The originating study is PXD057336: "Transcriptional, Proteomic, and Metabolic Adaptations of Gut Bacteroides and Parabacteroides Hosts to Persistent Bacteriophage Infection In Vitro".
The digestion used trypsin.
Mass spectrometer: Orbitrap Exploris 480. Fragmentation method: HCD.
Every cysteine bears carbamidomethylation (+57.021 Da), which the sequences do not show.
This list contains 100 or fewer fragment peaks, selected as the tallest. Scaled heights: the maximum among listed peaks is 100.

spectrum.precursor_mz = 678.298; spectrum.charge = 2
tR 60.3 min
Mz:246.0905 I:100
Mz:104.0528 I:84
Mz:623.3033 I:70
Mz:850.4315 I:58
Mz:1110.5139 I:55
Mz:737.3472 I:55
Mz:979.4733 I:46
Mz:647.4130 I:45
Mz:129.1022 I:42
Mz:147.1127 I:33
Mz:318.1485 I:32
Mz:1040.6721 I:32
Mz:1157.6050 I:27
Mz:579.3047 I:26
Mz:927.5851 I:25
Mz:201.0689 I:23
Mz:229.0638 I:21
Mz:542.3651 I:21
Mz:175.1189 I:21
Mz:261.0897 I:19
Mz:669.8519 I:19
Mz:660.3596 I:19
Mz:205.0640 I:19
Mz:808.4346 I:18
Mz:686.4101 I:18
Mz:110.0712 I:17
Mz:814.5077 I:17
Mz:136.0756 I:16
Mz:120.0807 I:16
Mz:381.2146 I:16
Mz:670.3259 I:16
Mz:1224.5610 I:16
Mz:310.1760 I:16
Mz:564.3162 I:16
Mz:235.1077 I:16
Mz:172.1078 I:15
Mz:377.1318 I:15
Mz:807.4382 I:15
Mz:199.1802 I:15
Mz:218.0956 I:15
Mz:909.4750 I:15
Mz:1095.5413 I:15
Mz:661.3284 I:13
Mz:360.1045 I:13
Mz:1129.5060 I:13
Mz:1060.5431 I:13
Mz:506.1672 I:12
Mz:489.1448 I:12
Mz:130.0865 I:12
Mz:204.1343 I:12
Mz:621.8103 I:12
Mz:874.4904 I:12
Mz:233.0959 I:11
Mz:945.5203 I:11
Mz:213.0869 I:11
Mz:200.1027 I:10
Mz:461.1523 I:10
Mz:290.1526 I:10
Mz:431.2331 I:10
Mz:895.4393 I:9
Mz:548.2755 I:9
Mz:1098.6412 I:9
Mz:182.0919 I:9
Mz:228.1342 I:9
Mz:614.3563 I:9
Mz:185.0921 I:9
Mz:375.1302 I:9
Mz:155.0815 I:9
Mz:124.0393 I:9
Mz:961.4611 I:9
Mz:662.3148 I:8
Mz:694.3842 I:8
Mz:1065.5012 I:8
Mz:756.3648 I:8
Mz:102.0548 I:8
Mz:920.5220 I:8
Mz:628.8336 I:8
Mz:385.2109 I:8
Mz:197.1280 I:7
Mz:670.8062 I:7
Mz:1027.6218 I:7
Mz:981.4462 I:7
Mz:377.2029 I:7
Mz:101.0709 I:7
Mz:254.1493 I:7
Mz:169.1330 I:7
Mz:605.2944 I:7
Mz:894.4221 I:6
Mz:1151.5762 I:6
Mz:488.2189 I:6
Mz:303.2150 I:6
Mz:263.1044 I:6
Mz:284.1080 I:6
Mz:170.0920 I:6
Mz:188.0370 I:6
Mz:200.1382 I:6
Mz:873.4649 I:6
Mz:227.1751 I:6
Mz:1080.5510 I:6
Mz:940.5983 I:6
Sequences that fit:
* MNMEINPSEYK - good, 90%
Elemental formula: C57H90N14O20S2; Calculated mass: 1354.5897 Da; Explained intensity: 42%; Cleavages seen: 8 of 10; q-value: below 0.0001; Residues the ladder does not order: P7-E9
What each peak is: 147.1127 y1, 310.1760 y2, 623.3033 y5, 737.3472 y6, 850.4315 y7, 979.4733 y8, 1110.5139 y9, 1224.5610 y10, 246.0905 b2, 377.1318 b3, 129.1022 y1-H2O, 130.0865 y1-NH3, 605.2944 y5-H2O, 961.4611 y8-H2O, 229.0638 b2-NH3, 360.1045 b3-NH3, 489.1448 b4-NH3, 218.0956 a2, 375.1302 internal NME, 488.2189 internal NMEI, 102.0548 imm. E, 104.0528 imm. M, 136.0756 imm. Y